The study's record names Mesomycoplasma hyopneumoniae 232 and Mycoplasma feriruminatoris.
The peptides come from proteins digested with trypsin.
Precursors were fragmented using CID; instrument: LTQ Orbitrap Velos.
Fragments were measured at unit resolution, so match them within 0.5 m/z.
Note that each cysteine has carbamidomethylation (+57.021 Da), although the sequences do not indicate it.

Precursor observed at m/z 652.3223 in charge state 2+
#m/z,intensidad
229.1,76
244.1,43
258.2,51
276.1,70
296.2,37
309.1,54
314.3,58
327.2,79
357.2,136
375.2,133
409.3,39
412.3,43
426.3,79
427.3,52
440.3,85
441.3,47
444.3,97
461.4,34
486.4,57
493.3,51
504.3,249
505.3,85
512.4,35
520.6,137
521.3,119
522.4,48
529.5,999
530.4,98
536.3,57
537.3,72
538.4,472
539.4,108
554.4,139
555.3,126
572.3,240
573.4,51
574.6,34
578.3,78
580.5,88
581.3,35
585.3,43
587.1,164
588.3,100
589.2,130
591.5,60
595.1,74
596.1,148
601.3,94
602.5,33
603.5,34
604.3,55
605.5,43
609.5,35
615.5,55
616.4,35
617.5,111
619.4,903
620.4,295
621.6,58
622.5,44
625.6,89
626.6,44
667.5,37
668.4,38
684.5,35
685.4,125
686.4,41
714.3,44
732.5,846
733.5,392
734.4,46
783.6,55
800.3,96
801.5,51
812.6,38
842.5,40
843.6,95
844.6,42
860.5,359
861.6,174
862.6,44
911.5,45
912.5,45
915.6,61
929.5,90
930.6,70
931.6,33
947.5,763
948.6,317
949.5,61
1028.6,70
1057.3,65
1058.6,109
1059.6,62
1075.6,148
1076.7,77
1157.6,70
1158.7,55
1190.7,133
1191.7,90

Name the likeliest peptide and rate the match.
- IDQSQIDEVEK	0.99

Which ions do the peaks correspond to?
229.1 (b2); 276.1 (y2); 357.2 (b3); 375.2 (y3); 426.3 (b4-H2O); 444.3 (b4); 486.4 (y4-H2O); 504.3 (y4); 505.3 (y4 isotope); 529.5 (y9-H2O++); 538.4 (y9++); 554.4 (b5-H2O); 572.3 (b5); 573.4 (b5 isotope); 596.1 (y10++); 601.3 (y5-H2O); 602.5 (y5-H2O isotope); 619.4 (y5); 620.4 (y5 isotope); 667.5 (b6-H2O); 668.4 (b6-NH3); 685.4 (b6); 686.4 (b6 isotope); 732.5 (y6); 733.5 (y6 isotope); 800.3 (b7); 801.5 (b7 isotope); 842.5 (y7-H2O); 860.5 (y7); 861.6 (y7 isotope); 911.5 (b8-H2O); 929.5 (b8); 947.5 (y8); 948.6 (y8 isotope); 1028.6 (b9); 1058.6 (y9-NH3); 1059.6 (y9-NH3 isotope); 1075.6 (y9); 1076.7 (y9 isotope); 1157.6 (b10); 1158.7 (b10 isotope); 1190.7 (y10); 1191.7 (y10 isotope)

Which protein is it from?
Signal recognition particle protein (ffh, Q601Z1, Mesomycoplasma hyopneumoniae), residues 358 to 368.

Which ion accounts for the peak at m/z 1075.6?
The signal at m/z 1075.6 is annotated y9: the last 9 residues (QSQIDEVEK), charge 1+.

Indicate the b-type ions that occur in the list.
b2, b3, b4, b5, b6, b7, b8, b9 and b10.

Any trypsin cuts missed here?
Zero.